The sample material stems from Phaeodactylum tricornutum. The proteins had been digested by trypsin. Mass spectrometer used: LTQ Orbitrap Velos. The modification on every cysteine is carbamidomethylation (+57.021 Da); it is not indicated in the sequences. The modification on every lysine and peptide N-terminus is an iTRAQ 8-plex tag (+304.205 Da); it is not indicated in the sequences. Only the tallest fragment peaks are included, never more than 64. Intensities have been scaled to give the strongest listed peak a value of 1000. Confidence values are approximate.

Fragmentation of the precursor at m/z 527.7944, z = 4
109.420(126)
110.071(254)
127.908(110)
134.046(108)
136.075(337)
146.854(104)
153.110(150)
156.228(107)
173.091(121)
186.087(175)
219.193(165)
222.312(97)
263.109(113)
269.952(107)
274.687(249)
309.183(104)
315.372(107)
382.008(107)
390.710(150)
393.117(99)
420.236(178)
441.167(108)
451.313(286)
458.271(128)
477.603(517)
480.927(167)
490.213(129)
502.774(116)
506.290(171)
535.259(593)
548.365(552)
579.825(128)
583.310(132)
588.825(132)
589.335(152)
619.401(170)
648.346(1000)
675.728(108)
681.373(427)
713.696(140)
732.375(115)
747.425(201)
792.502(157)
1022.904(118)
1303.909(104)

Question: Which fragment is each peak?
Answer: 451.313 y1 +K | 548.365 y2 +P | 274.687 y2++ | 619.401 y3 +A | 588.825 y8++ | 681.373 y10++ +GQ | 420.236 b1 +D | 535.259 b2 +D | 648.346 b3 +L | 579.825 y8-H2O++ | 173.091 internal-TA | 186.087 internal-GQ | 110.071 imm H | 136.075 imm Y

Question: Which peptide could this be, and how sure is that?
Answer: DDLVGQYVGHTAPK (prob. 99%)

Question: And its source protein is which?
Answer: AAA+ ATPase domain-containing protein (PHATRDRAFT_42728, B7FPB9), residues 302 to 315.